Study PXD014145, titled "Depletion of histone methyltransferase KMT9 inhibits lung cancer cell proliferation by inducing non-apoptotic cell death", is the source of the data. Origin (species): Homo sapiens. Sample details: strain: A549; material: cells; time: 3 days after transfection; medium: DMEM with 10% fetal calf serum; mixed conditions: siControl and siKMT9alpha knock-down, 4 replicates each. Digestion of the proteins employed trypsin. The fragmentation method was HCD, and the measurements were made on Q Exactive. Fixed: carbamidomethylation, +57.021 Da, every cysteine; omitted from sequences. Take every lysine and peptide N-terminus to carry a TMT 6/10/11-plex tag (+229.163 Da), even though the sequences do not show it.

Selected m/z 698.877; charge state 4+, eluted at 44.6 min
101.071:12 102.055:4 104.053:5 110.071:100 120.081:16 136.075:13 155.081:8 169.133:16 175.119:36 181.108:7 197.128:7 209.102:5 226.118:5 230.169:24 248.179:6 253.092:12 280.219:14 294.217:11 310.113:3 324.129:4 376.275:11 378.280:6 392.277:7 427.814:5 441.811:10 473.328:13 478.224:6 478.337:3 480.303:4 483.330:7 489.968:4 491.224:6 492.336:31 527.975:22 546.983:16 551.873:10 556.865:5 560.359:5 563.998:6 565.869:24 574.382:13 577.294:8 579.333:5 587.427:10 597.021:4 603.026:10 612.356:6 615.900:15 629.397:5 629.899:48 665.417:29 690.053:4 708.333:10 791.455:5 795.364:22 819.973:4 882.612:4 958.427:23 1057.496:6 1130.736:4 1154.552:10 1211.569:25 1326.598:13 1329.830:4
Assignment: KPVVTFQAHDGPVYSMVSTDR
Assignment confidence: 0.99
Mods: only the fixed ones | Elemental formula: C119[13C]8H200N30[15N]2O36S | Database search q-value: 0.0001 | Residues the ladder does not order: P2-V3, S18-D20
Peaks accounted for: [(101.071, "Q immonium"), (104.053, "M immonium"), (110.071, "H immonium"), (120.081, "F immonium"), (136.075, "Y immonium"), (155.081, "internal GP"), (169.133, "internal PV-CO"), (175.119, "y1"), (181.108, "internal AH-CO"), (197.128, "internal PV"), (209.102, "internal AH"), (230.169, "intact tag"), (253.092, "internal HD"), (294.217, "b1^2"), (310.113, "internal HDG"), (324.129, "internal AHD"), (392.277, "b3^2"), (441.811, "b4^2"), (478.224, "y4"), (483.330, "b5-H2O^2"), (492.336, "b5^2"), (527.975, "b10^3"), (546.983, "b11^3"), (556.865, "b6-H2O^2"), (565.869, "b6^2"), (577.294, "y5"), (579.333, "b12^3"), (587.427, "b1"), (612.356, "b13^3"), (629.899, "b7^2"), (665.417, "b8^2"), (708.333, "y6"), (791.455, "b10^2"), (795.364, "y7"), (819.973, "b11^2"), (882.612, "b4"), (958.427, "y8"), (1057.496, "y9"), (1130.736, "b6"), (1154.552, "y10"), (1211.569, "y11"), (1326.598, "y12"), (1329.830, "b8")]